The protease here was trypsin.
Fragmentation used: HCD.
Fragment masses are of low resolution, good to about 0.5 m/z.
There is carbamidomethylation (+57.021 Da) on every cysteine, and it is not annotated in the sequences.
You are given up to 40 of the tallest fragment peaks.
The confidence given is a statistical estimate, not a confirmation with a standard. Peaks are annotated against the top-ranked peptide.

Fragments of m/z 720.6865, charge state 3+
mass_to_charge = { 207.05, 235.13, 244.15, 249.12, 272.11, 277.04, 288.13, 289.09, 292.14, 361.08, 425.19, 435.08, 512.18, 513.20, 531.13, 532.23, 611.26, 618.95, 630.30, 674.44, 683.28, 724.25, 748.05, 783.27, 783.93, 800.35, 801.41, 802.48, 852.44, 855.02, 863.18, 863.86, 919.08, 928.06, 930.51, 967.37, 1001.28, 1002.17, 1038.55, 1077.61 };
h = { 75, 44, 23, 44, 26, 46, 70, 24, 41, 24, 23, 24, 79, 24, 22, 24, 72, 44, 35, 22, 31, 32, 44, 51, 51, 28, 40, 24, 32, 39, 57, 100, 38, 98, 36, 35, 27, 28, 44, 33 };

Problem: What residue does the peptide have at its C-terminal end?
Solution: Arginine, written R.

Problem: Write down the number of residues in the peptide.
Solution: 18 residues in total.

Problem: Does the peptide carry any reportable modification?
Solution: Yes - butyrylation on K9.

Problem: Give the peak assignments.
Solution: 288.13 = y2 +LR, 425.19 = y3 +H, 512.18 = y4 +S, 611.26 = y5 +V, 724.25 = y6 +L, 852.44 = y7 +Q, 967.37 = y8 +D, 1038.55 = y9 +A, 618.95 = y10²⁺ +K(but), 683.28 = y11²⁺ +E, 748.05 = y12²⁺ +E, 783.27 = y13²⁺ +A, 863.86 = y14²⁺ +C, 928.06 = y15²⁺ +E, 1001.28 = y16²⁺ +F, 435.08 = b4, 674.44 = y11-H2O²⁺, 513.20 = y4 M+1

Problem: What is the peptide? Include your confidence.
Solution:
1. ASFECAEEK(but)ADQLVSHLR (confidence 0.90)

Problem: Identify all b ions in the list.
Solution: b4.